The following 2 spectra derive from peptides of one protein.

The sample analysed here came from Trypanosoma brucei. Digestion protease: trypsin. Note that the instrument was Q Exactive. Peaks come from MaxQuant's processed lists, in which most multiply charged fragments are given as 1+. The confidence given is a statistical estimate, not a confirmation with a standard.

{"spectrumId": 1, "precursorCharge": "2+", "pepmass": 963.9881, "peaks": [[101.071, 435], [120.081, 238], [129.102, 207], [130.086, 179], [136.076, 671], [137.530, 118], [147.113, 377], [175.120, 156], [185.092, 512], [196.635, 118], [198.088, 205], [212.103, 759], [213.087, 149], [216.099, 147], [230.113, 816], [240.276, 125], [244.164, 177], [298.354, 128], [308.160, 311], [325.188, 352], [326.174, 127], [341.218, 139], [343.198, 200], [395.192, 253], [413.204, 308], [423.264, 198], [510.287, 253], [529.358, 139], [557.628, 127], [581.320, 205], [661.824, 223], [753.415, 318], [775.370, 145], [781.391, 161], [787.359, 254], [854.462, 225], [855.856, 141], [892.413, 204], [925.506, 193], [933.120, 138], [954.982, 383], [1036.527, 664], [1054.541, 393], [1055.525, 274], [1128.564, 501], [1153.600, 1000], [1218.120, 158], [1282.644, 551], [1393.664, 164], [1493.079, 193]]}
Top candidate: QTLSSQEVT(+27.99)ATATASYLK
Posterior probability: 90%
Assigned peaks: y11 = 1153.600, b2 = 230.113, b2-H2O = 212.103, Y immonium = 136.076, y10-H2O = 1036.527, y12 = 1282.644, a1 = 101.071, y10 = 1054.541, prec-H2O²⁺ = 954.982, y1 = 147.113, b3-H2O = 325.188, y7 = 753.415, b4-NH3 = 413.204, y4 = 510.287, y8 = 854.462, y1-H2O = 129.102, y5 = 581.320, SQ-H2O internal = 198.088, b3 = 343.198, y3 = 423.264, y9 = 925.506, y1-NH3 = 130.086, y13-NH3 = 1393.664, b2-NH3 = 213.087, SQ internal = 216.099, b3-NH3 = 326.174

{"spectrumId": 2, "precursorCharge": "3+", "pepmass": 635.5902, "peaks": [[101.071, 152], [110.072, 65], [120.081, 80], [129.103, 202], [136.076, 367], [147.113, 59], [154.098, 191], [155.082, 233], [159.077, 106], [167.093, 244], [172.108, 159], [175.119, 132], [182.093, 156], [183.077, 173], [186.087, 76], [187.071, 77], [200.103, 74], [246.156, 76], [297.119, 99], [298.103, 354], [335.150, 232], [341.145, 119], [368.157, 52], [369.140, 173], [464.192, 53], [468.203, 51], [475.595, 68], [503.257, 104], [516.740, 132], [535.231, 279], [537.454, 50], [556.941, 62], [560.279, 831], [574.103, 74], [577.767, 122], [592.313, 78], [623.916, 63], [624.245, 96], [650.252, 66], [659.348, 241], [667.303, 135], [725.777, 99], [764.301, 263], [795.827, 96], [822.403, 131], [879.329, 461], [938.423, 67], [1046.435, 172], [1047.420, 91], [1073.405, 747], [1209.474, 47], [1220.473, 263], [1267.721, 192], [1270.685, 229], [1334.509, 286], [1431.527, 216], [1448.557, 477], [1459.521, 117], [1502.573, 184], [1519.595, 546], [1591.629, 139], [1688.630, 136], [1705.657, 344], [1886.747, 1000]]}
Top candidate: QADAANNFH(+57.02)DNDAEC(+57.02)R
Posterior probability: 90%
Assigned peaks: y8 = 1073.405, y12 = 1519.595, y11 = 1448.557, y7 = 879.329, b3-NH3 = 298.103, y14 = 1705.657, y10 = 1334.509, y4 = 535.231, y6 = 764.301, y9 = 1220.473, y2 = 335.150, y11-NH3 = 1431.527, y12-NH3 = 1502.573, b2-NH3 = 183.077, b4-NH3 = 369.140, a2 = 172.108, b2-H2O = 182.093, a1 = 101.071, y14-NH3 = 1688.630, y1 = 175.119, AD-CO internal = 159.077, b3-H2O = 297.119, y13²⁺ = 795.827, F immonium = 120.081, AD internal = 187.071, AN internal = 186.087, b2 = 200.103, y5 = 650.252, H immonium = 110.072, y3 = 464.192, b4-H2O = 368.157

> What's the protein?
Variant surface glycoprotein MITAT 1.2 (P26332).

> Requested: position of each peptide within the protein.
QTLSSQEVTATATASYLK (111-128), QADAANNFHDNDAECR (199-214).

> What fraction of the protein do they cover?
Coverage 7% (34/476 residues).